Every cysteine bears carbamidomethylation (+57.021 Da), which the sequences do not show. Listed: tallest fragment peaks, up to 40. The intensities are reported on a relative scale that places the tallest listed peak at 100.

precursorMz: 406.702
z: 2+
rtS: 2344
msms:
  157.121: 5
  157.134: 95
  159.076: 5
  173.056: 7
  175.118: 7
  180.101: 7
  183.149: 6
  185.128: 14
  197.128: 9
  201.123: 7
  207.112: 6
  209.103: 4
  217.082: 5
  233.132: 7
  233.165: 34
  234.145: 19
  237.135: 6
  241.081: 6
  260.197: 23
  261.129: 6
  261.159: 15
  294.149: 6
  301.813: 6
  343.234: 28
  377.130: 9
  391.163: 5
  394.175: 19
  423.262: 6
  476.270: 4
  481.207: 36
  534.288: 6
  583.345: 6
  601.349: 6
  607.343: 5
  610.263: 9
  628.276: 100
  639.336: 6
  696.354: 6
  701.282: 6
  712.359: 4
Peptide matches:
1) AIFSCSK | high
Mods: only the fixed ones | Elemental formula: C35H57N9O11S | Matched intensity: 60% | Backbone bonds with an ion: 4 of 6 | Protein match: Uncharacterized protein (aq_199, O66578) | Protein positions: 90-96 | Precursor neutral mass: 811.389 Da | Cleavage: one end was not made by the enzyme | Residues whose order the peaks leave open: A1-I2, S6-K7
Fragment ions: 234.145 is y2 | 394.175 is y3 | 481.207 is y4 | 628.276 is y5 | 185.128 is b2 | 610.263 is y5-H2O | 157.134 is a2 | 233.165 is internal IF-CO | 261.159 is internal IF

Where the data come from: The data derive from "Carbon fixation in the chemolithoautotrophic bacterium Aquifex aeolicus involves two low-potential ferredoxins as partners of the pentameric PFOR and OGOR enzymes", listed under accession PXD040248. Organism: Aquifex aeolicus. The sample: strain: VF5; material: cells; medium: SME mineral medium with thiosulfate under H2/CO2; time: late exponential phase; extract: total protein extract (5% SDS), S-Trap digestion. Proteins were subjected to digestion with trypsin. The instrument in this experiment was Q Exactive; ions were fragmented by HCD.